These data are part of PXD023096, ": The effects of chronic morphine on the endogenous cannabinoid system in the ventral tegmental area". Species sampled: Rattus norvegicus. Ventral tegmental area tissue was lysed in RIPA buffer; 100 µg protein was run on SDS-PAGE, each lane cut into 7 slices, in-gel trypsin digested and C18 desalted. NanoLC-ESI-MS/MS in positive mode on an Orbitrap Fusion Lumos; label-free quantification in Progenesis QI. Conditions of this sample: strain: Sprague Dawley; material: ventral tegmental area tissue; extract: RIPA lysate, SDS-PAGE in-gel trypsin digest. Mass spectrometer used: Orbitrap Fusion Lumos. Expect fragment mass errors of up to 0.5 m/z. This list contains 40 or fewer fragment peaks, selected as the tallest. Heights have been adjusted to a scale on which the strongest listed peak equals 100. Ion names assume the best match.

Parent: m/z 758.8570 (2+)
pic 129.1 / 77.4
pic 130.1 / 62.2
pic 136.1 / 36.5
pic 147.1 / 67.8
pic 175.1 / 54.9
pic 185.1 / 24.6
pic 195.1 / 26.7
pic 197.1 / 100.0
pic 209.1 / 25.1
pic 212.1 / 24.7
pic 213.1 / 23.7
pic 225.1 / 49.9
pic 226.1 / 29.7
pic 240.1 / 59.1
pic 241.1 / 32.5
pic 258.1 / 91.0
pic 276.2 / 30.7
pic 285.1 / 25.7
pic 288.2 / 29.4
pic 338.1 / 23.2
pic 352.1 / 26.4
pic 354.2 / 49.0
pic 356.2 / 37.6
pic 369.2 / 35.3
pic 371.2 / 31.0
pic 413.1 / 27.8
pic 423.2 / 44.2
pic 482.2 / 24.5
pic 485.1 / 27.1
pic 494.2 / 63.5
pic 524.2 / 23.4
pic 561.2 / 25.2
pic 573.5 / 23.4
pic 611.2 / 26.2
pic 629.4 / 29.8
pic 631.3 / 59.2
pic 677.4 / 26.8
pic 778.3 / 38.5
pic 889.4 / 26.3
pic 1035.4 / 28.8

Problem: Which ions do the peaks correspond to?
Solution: 129.1 [y1-18]; 147.1 [y1]; 197.1 [a2]; 225.1 [b2]; 276.2 [y2]; 354.2 [b3]; 423.2 [y3]; 482.2 [b4]; 494.2 [y4]; 611.2 [b5]; 631.3 [y5]; 778.3 [y6]; 889.4 [y7-17]; 1035.4 [y8]

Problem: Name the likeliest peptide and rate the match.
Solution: (pyro)-QLEQEQFHAFEK (high)

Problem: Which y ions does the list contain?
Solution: y1, y2, y3, y4, y5, y6 and y8.

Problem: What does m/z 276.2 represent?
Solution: m/z 276.2 is identified as y2, representing the last 2 residues (EK), charge 1+.